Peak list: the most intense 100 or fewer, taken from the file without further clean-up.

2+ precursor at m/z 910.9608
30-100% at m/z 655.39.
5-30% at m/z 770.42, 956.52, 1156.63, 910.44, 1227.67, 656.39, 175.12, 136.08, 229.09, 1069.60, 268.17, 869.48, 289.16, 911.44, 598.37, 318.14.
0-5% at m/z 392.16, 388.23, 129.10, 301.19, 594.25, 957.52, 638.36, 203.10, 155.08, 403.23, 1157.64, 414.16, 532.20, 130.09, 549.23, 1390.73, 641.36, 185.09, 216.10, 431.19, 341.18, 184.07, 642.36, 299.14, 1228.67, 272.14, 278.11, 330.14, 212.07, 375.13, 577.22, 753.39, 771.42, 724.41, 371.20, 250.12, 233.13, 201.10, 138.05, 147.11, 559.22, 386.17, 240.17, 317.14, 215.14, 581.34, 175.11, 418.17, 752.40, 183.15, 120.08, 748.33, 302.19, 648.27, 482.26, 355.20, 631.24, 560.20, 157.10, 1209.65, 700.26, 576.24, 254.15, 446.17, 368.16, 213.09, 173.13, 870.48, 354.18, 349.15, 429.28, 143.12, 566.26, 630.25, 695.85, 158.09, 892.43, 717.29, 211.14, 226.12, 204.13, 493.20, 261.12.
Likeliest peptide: TTNNYASISVN(+0.98)GPIVNR
Conf.: almost certain
Modified residues: deamidation on N11
Formula: C77H125N23O28
Theoretical neutral mass: 1819.9064 Da
Share of listed intensity explained: 74%
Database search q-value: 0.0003
Protein match: Uncharacterized protein (TDE_1327, Q73N29)
Protein positions: 215-231
Protein's organism: Treponema denticola
Fragment ions: y6 at 655.39 | y7 at 770.42 | y9 at 956.52 | y11 at 1156.63 | y12 at 1227.67 | y6 13C at 656.39 | y1 at 175.12 | imm Y at 136.08 | internal-NN at 229.09 | y10 at 1069.60 | internal-GPI at 268.17 | y8 at 869.48 | y2 at 289.16 | y5 at 598.37 | internal-NNY at 392.16 | y3 at 388.23 | b5 at 594.25 | y9 13C at 957.52 | y6-NH3 at 638.36 | b2 at 203.10 | internal-GP at 155.08 | y11 13C at 1157.64 | b4-NH3 at 414.16 | y13 at 1390.73 | b2-H2O at 185.09 | internal-TN at 216.10 | b4 at 431.19 | b3-H2O at 299.14 | y12 13C at 1228.67 | y2-NH3 at 272.14 | internal-NY at 278.11 | internal-TNN at 330.14 | b5-NH3 at 577.22 | y7-NH3 at 753.39 | y7 13C at 771.42 | y3-NH3 at 371.20 | internal-NY-CO at 250.12 | internal-NN-CO at 201.10 | b3 at 317.14 | y5-NH3 at 581.34 | a2 at 175.11 | internal-PI-CO at 183.15 | b6-NH3 at 648.27 | y12-H2O at 1209.65 | b5-H2O at 576.24 | y8 13C at 870.48 | internal-NYA at 349.15 | a5 at 566.26 | y1-NH3 at 158.09 | internal-PI at 211.14 | internal-TNNY at 493.20

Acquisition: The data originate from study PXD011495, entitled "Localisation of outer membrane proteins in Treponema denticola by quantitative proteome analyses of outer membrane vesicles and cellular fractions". Species sampled: Treponema denticola ATCC 35405. Recorded for this sample: strain: ATCC 35405. For digestion, trypsin was used. The mass spectrometer was Q Exactive.